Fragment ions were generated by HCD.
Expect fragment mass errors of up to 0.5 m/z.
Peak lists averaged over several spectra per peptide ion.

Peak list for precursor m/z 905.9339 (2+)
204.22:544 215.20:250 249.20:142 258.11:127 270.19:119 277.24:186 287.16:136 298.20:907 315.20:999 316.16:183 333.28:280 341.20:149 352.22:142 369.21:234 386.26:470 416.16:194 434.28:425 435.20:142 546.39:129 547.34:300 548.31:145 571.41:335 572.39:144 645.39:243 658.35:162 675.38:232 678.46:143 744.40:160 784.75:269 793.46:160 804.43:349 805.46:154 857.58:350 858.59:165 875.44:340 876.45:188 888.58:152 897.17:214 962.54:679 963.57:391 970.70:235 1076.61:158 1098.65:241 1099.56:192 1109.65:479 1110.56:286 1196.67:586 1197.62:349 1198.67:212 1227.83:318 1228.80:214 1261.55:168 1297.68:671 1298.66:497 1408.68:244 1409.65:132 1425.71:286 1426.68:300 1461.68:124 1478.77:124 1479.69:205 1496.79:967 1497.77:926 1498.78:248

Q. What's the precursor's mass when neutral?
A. 1809.853 Da, the result of (m/z minus 1.00728) times 2.

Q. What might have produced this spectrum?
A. WQAQTSFSAEQLTGEK
Match confidence: 99%

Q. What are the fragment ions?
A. 315.20 [b2], 1496.79 [y14], 1497.77 [y14+i], 298.20 [b2-NH3], 962.54 [y9], 1297.68 [y12], 1196.67 [y11], 1298.66 [y12+i], 1109.65 [y10], 386.26 [b3], 434.28 [y4], 963.57 [y9+i], 804.43 [y7], 1197.62 [y11+i], 875.44 [y8], 547.34 [y5], 1426.68 [y13+i], 1110.56 [y10+i], 1425.71 [y13], 333.28 [y3], 1408.68 [y13-NH3], 369.21 [b3-NH3], 675.38 [y6], 897.17 [p-H2O(2+)], 876.45 [y8+i], 658.35 [y6-NH3], 805.46 [y7+i], 548.31 [y5+i], 435.20 [y4+i], 287.16 [a2], 1409.65 [y13-NH3+i], 258.11 [y2-H2O], 1461.68 [b13-NH3], 1478.77 [b13]

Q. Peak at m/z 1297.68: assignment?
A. m/z 1297.68 is assigned as y12, that is, the last 12 residues (TSFSAEQLTGEK), charge 1+.

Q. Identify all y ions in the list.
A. y3, y4, y5, y6, y7, y8, y9, y10, y11, y12, y13 and y14.

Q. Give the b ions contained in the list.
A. b2, b3 and b13.